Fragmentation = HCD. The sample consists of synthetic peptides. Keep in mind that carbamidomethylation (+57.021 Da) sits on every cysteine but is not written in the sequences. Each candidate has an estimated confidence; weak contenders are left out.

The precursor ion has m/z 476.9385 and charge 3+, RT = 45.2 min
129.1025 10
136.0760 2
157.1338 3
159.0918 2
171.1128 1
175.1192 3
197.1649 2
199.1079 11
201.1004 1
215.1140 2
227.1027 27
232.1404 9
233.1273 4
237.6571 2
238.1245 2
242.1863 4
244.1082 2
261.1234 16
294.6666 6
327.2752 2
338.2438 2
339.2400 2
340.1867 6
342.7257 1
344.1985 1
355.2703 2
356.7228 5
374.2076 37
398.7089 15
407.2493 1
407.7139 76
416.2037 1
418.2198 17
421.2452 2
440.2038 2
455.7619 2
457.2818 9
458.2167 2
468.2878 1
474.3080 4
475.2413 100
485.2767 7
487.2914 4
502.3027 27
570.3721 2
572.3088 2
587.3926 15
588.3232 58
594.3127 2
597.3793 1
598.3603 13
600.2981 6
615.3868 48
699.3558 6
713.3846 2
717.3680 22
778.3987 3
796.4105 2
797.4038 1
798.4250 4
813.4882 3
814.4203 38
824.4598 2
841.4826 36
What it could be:
- KLPYLPELGWGR [very strong, 99%]
Chemical formula: C69H105N17O16
Calculated mass: 1427.7925 Da
Matched intensity: 92%
Bonds covered: 10 of 11
Observed mass: 1427.794 Da
Residues the ladder does not order: K1-L2
Marked peaks: 136.0760 = Y immonium | 159.0918 = W immonium | 171.1128 = int(LG) | 175.1192 = y1 | 199.1079 = int(PE-CO) | 201.1004 = y3-NH3 2+ | 215.1140 = y2-NH3 | 227.1027 = int(PE) | 232.1404 = y2 | 233.1273 = int(PY-CO) | 238.1245 = y4 2+ | 242.1863 = b2 | 244.1082 = int(GW) | 261.1234 = int(PY) | 294.6666 = y5 2+ | 339.2400 = b3 | 340.1867 = int(LPE) | 356.7228 = b6 2+ | 374.2076 = int(LPY) | 398.7089 = y7-H2O 2+ | 407.7139 = y7 2+ | 418.2198 = y3 | 421.2452 = b7 2+ | 458.2167 = y4-NH3 | 474.3080 = a4 | 475.2413 = y4 | 485.2767 = b4-NH3 | 487.2914 = int(LPYL) | 502.3027 = b4 | 587.3926 = a5 | 588.3232 = y5 | 594.3127 = y10 2+ | 597.3793 = b5-H2O | 598.3603 = b5-NH3 | 615.3868 = b5 | 699.3558 = y6-H2O | 713.3846 = int(PYLPEL) | 717.3680 = y6 | 796.4105 = y7-H2O | 813.4882 = a7 | 814.4203 = y7 | 824.4598 = b7-NH3 | 841.4826 = b7